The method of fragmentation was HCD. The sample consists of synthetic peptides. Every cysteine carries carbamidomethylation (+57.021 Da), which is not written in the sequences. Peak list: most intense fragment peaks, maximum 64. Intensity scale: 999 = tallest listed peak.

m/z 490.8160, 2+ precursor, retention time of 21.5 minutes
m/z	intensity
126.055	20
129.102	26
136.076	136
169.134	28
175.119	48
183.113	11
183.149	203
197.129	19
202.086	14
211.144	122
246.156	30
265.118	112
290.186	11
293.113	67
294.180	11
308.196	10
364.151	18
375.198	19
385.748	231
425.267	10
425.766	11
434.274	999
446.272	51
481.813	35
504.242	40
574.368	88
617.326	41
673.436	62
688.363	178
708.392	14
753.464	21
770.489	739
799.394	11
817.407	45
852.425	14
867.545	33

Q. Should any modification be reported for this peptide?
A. Nope.

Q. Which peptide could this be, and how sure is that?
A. LPPVKSAIR 99%

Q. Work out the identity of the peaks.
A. y8²⁺ = 434.27, y7 = 770.49, y7²⁺ = 385.75, a2 = 183.15, b2 = 211.14, y5 = 574.37, y6 = 673.44, y4 = 446.27, y1 = 175.12, precursor-H2O²⁺ = 481.81, y8 = 867.55, int(PV-CO) = 169.13, y7-NH3 = 753.46, int(PV) = 197.13, b3-H2O = 290.19, int(PPV) = 294.18, y8-NH3²⁺ = 425.77, b3 = 308.20, y8-H2O²⁺ = 425.27

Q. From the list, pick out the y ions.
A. y1, y4, y5, y6, y7 and y8.

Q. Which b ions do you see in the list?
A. b2 and b3.

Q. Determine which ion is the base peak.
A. The ion at m/z 434.274 is y8²⁺, corresponding to the last 8 residues (PPVKSAIR), charge 2+.